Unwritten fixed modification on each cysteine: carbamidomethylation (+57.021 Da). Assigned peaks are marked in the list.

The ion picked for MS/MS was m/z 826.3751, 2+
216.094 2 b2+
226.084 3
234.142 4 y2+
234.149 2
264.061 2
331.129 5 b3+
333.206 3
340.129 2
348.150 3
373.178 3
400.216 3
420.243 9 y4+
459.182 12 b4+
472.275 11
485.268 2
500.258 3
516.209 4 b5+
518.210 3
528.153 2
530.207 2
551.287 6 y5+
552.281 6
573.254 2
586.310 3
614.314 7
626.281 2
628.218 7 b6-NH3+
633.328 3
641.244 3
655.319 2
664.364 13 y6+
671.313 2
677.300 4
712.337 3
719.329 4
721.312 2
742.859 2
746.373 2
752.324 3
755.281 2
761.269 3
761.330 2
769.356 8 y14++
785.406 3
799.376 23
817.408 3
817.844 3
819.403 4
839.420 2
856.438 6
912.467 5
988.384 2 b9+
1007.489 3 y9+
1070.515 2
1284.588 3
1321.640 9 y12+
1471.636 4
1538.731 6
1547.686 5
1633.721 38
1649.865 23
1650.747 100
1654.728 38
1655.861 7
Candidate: NTDQGEN[+0.9840]DIIMSVSK
Confidence: 70%
Other candidates: NTDQGEN[+0.9840]DLIMSVSK (25%)
Leucine and isoleucine cannot be told apart here.

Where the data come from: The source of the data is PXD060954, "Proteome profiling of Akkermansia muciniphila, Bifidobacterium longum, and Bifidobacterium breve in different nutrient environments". Origin (species): Akkermansia muciniphila ATCC BAA-835. Experimental condition: strain: ATCC BAA-835; treatment: monoculture; medium: BHI base medium; material: cell pellet; time: 24 h. Protein digestion was performed with trypsin. Source instrument: timsTOF Pro.